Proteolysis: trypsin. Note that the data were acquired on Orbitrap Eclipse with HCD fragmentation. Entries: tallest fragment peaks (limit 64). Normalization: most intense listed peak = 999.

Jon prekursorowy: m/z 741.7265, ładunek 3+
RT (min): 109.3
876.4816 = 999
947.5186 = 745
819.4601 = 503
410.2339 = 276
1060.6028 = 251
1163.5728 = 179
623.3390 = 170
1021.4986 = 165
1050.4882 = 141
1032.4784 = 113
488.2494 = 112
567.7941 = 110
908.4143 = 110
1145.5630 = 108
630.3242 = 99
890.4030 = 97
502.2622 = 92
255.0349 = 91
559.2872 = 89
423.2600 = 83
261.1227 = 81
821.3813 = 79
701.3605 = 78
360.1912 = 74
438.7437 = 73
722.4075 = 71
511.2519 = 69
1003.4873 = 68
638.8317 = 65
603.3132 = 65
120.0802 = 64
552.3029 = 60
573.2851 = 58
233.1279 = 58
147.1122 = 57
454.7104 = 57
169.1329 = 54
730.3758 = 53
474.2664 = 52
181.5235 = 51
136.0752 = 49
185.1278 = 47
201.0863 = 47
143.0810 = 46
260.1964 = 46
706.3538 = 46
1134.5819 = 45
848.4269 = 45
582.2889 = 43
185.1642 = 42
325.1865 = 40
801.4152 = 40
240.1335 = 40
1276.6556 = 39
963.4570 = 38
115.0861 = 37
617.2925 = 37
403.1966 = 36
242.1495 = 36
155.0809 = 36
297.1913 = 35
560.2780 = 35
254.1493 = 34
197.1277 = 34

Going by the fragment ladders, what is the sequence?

The 3+ precursor at m/z 741.7265 corresponds to a neutral mass of 2222.158 Da.

y ions, from the C-terminus, starting at water plus a proton (19.018):
y1 147.1122: +128.0944 = K
y2 260.1964: +113.0842 = L/I
y3 423.2600: +163.0636 = Y
y4 552.3029: +129.0429 = E
y5 623.3390: +71.0361 = A
y6 722.4075: +99.0685 = V
y7 819.4601: +97.0526 = P
y8 876.4816: +57.0215 = G
y9 947.5186: +71.0370 = A
y10 1060.6028: +113.0842 = L/I
Difference between MH+ and the last y ion: 1162.56 = an unresolved gap

The b ions, taken from the N-terminus, build up from a proton (1.007):
b2 143.0810: +142.0737 = possibly A + A
b3 240.1335: +97.0525 = P
b4 403.1966: +163.0631 = Y
b5 502.2622: +99.0656 = V
b6 630.3242: +128.0620 = Q
b7 701.3605: +71.0363 = A
b8 848.4269: +147.0664 = F
b9 963.4570: +115.0301 = D
b10 1050.4882: +87.0312 = S
b11 1163.5728: +113.0846 = L/I
b12 1276.6556: +113.0828 = L/I

Sequence with mass gaps: <142.0737>PYVQAFDSLLAGPVAEYLK. Each L may be isoleucine.

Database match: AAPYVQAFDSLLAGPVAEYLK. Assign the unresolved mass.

AA accounts for the 142.0737 gap (calc. 142.074).
Whole peptide: calculated 2222.162 Da, measured 2222.158.

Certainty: 99%
Ions assigned: a2 = 115.09; Imm-F = 120.08; Imm-Y = 136.08; b2 = 143.08; y1 = 147.11; GP internal = 155.08; PV-CO internal = 169.13; LA internal = 185.13; PV internal = 197.13; AE internal = 201.09; PY-CO internal = 233.13; b3 = 240.13; LAG internal = 242.15; GPV internal = 254.15; y2 = 260.20; PY internal = 261.12; AGPV internal = 325.19; PYV internal = 360.19; b4 = 403.20; y7^2+ = 410.23; y3 = 423.26; y8^2+ = 438.74; y9^2+ = 474.27; PYVQ internal = 488.25; b5 = 502.26; y4 = 552.30; PYVQA internal = 559.29; y5 = 623.34; b6 = 630.32; b7 = 701.36; PYVQAF internal = 706.35; y6 = 722.41; y7 = 819.46; b8 = 848.43; y8 = 876.48; y9 = 947.52; b9 = 963.46; b10-H2O = 1032.48; b10 = 1050.49; y10 = 1060.60; b11-H2O = 1145.56; b11 = 1163.57; b12 = 1276.66